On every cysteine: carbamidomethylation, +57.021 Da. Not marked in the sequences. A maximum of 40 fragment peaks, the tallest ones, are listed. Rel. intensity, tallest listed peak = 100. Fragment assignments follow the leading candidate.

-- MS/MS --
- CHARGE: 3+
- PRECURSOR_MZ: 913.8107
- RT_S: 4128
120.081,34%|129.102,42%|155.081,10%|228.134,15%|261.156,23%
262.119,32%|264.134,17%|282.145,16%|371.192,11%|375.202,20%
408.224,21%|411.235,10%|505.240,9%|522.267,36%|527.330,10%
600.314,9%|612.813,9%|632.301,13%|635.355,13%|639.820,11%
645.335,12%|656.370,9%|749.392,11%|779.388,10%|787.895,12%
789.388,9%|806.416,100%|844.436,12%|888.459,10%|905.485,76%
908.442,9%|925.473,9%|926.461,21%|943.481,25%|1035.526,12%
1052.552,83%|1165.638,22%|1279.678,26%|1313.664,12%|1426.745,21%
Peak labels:
immonium F: 120.081
y1-H2O: 129.102
internal NL: 228.134
y2: 261.156
internal FN: 262.119
internal PTTA: 371.192
y6^2+: 375.202
y3: 408.224
b3-NH3: 411.235
y4-NH3: 505.240
y4: 522.267
b4: 527.330
b11-H2O^2+: 612.813
internal PTTAFN: 632.301
y5: 635.355
b5: 656.370
y6: 749.392
b14-NH3^2+: 779.388
b14^2+: 787.895
y7-NH3: 789.388
y7: 806.416
b15^2+: 844.436
y8-NH3: 888.459
y8: 905.485
b8-H2O: 925.473
b8-NH3: 926.461
b8: 943.481
y9-NH3: 1035.526
y9: 1052.552
y10: 1165.638
y11: 1279.678
b12: 1313.664
y12: 1426.745
Suggested sequence: (carb)-KQKVEGTEPTTAFNLFVGNLNFNK (firm)
Modifications: carbamylation on the N-terminus | Theoretical neutral mass: 2738.4028 Da | Precursor error: +2.7 ppm | Explained intensity: 90% | Bond coverage: 14 of 23 | Organism: Homo sapiens | Precursor neutral mass: 2738.410 Da | Order not fixed by the main ion series: K1-V4, G6-E8, P9-A12, N23-K24

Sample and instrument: In terms of species, the sample is from Homo sapiens. The sample: clinical group: histologically normal; time: adult; material: natural killer cells; extract: basic reversed-phase peptide fractionation; method: basic reversed-phase fractionation, LTQ Orbitrap Elite; fraction: 09. Proteins were cut into peptides with trypsin. Fragmentation method: HCD.